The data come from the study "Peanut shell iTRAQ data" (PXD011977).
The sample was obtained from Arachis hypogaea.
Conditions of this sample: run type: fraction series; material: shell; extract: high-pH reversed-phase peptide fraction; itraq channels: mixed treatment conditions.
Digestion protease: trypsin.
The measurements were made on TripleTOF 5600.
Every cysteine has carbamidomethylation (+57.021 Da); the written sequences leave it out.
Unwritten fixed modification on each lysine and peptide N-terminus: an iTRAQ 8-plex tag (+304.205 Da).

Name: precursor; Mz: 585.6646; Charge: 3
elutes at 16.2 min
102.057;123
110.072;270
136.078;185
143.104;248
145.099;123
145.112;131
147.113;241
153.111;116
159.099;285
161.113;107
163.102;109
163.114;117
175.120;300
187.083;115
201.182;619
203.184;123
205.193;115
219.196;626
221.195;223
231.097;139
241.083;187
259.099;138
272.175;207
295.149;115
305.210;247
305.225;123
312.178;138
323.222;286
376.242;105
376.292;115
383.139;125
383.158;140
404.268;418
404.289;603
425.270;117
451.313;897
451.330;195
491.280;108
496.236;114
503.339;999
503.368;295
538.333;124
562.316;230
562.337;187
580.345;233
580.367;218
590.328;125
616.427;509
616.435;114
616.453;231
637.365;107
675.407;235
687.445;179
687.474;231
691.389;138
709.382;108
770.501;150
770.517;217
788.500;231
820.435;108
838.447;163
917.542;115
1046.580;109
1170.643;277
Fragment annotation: 451.313: y1 +K | 580.367: y2 +E | 838.447: y4 +EE | 404.289: b1 +V | 616.435: b3 +VL | 687.474: b4 +A | 691.389: y3-H2O | 820.435: y4-H2O | 770.501: b5-H2O | 376.292: a1 | 102.057: imm E
Assignment: VVLATEEEEK [99%]
Mods: only the fixed ones
Molecular formula: C63[13C]14H131N17[15N]2O26
Calculated monoisotopic mass: 1753.9923 Da
Error: -11.6 ppm
Bond coverage: 6 of 9
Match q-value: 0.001
Measured neutral mass: 1753.972 Da
Residues whose order the peaks leave open: V2-L3, T5-E6